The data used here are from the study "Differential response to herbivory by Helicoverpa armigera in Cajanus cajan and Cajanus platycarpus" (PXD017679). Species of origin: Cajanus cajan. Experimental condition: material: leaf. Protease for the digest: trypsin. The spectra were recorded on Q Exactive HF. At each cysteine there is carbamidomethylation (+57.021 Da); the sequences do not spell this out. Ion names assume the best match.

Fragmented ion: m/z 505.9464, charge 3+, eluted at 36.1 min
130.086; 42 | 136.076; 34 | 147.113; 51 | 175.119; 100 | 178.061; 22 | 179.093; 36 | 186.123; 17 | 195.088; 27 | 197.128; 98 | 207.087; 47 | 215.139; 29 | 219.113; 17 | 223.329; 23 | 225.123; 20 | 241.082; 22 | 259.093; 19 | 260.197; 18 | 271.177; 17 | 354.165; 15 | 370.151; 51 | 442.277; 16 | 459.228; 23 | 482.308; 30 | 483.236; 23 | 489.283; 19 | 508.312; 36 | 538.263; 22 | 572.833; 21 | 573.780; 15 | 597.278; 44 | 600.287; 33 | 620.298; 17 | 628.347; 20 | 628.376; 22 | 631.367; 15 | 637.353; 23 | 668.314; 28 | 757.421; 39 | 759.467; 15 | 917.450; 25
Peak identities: 147.11: y_1 | 260.20: y_2 | 631.37: y_5 | 759.47: y_6 | 508.31: y_9^2+ | 572.83: y_10^2+ | 637.35: y_11^2+ | 130.09: y_1-NH3 | 628.35: y_11-H2O^2+ | 225.12: b_2-H2O | 354.17: b_3-H2O | 215.14: a_2
Possible peptides:
  ELEEAGKKEELIK	0.99
Chemical formula: C66H114N16O24
Calculated monoisotopic mass: 1514.8192 Da
Error: -1.2 ppm
Share of listed intensity explained: 26%
Bond coverage: 7 of 12
Protein: Uncharacterized protein (KK1_031193, A0A151RX86)
Protein's organism: Cajanus cajan
Neutral mass: 1514.817 Da
Order not fixed by the main ion series: E1-L2, A5-K7, E9-L11